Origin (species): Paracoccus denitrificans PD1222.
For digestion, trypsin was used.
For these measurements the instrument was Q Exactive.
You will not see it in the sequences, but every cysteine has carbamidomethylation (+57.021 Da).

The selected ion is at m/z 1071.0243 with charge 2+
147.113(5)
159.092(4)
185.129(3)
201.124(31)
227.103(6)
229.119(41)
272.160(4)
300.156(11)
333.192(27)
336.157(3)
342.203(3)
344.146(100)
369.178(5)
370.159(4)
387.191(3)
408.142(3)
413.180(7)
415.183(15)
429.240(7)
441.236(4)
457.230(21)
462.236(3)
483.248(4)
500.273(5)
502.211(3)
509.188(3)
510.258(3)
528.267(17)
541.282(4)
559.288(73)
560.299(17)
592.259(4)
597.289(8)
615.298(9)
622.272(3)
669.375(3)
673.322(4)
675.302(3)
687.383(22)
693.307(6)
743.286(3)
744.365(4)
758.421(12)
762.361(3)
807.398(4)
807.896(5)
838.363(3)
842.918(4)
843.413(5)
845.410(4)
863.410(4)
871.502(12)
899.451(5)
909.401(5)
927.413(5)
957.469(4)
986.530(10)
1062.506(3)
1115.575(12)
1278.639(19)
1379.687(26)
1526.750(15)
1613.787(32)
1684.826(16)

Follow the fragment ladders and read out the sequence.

The precursor has m/z 1071.0243 and charge 2+, which gives a neutral mass of 2140.034 Da.

For the y series, read from the C-terminus and start from water plus a proton (19.018):
y1 147.113: +128.095 = K
y2 333.192: +186.079 = W
y3 462.236: +129.044 = E
y4 559.288: +97.052 = P
y5 687.383: +128.095 = K
y6 758.421: +71.038 = A
y7 871.502: +113.081 = L/I
y8 986.530: +115.028 = D
y9 1115.575: +129.045 = E
y10 1278.639: +163.064 = Y
y11 1379.687: +101.048 = T
y12 1526.750: +147.063 = F
y13 1613.787: +87.037 = S
y14 1684.826: +71.039 = A
Mass difference, last y ion to MH+: 456.22 = an unassigned stretch

b ions, from the N-terminus, starting at a proton (1.007):
b2 229.119: +228.112 = maybe D + L/I, or E + V, or M + P; order not shown
b3 344.146: +115.027 = D
b4 457.230: +113.084 = L/I
b5 528.267: +71.037 = A
b6 615.298: +87.031 = S
b7 762.361: +147.063 = F
b8 863.410: +101.049 = T

From these steps alone: {228.112}DLASFTYEDLAKPEWK. L stands for leucine or isoleucine, which have the same mass.

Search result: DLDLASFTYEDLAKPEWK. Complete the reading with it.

228.112 = DL (calculated 228.111)
Total: 2140.036 Da calculated, 2140.034 Da from the precursor.

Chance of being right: 99%
Ion assignments: y1+ +K (147.113) | y2+ +W (333.192) | y3+ +E (462.236) | y4+ +P (559.288) | y5+ +K (687.383) | y6+ +A (758.421) | y7+ +L (871.502) | y8+ +D (986.530) | y9+ +E (1115.575) | y10+ +Y (1278.639) | y11+ +T (1379.687) | y12+ +F (1526.750) | y13+ +S (1613.787) | y13++ (807.398) | y14+ +A (1684.826) | y14++ (842.918) | y15++ +L (899.451) | b2+ +DL (229.119) | b3+ +D (344.146) | b4+ +L (457.230) | b5+ +A (528.267) | b6+ +S (615.298) | b7+ +F (762.361) | b8+ +T (863.410) | y4-H2O+ (541.282) | y5-H2O+ (669.375) | b5-H2O+ (510.258) | b6-H2O+ (597.289) | b8-H2O+ (845.410) | a2+ (201.124) | a5+ (500.273) | p-NH3++ (1062.506) | LA internal (185.129) | PE internal (227.103) | LAS internal (272.160) | DLA internal (300.156) | SFT internal (336.157) | LDL internal (342.203) | DLAS internal (387.191) | YED internal (408.142) | PEW internal (413.180) | TYED internal (509.188) | imm W (159.092) | y13++ isotope (807.896) | y14++ isotope (843.413)